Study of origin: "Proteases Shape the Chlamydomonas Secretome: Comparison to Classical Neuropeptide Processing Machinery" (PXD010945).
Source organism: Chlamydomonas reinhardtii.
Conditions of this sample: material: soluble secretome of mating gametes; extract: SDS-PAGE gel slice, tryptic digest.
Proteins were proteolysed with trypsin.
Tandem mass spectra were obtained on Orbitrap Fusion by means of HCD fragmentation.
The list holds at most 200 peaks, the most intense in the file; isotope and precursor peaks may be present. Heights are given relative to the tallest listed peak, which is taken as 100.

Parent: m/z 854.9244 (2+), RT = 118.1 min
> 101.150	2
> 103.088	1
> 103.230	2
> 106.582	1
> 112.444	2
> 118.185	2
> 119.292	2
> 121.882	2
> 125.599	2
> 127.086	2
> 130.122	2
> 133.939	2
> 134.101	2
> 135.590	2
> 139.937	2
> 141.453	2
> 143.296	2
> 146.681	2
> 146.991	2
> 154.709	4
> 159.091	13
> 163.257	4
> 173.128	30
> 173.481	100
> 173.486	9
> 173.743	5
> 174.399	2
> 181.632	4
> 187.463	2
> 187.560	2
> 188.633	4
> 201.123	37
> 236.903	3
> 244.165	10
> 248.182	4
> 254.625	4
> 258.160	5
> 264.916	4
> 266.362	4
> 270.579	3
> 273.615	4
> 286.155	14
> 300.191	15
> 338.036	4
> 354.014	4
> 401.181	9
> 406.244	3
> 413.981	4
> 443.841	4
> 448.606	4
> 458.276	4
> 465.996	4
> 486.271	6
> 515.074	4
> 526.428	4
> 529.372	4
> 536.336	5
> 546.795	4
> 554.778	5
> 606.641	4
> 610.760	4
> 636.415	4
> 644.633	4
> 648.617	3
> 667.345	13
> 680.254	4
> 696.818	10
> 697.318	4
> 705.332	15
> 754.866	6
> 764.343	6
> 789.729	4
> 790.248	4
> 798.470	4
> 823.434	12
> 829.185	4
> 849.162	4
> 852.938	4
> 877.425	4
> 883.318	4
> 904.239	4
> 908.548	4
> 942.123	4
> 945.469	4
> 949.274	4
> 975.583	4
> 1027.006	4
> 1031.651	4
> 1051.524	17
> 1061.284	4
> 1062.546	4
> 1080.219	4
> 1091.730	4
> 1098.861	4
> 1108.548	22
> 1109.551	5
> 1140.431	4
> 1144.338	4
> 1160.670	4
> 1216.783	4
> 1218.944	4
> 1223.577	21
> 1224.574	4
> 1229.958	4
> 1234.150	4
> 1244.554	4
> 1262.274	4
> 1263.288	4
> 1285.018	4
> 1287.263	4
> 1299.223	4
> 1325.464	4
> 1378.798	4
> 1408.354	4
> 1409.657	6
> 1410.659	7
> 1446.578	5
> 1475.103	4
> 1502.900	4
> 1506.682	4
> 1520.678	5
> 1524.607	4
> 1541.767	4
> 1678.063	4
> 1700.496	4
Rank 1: TVVWN(deam)GPMGVFEFPK (near certain, 99%)
PTMs: deamidation on N5
Monoisotopic mass: 1707.8331 Da
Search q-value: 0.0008
Fragment assignments:
mz,ion
201.123,b(2)+
173.128,a(2)+
1108.548,y(10)+
1223.577,y(11)+
1051.524,y(9)+
300.191,b(3)+
705.332,y(12)++
667.345,y(5)+
159.091,imm(W)
823.434,y(7)+
696.818,y(12)-NH3++
244.165,y(2)+
401.181,int. VWN(deam)
1410.659,y(12)+ M+1
486.271,b(4)+
1409.657,y(12)+
754.866,y(13)++
1109.551,y(10)+ M+1
554.778,y(10)++
1224.574,y(11)+ M+1
458.276,a(4)+
697.318,y(12)-NH3++ M+1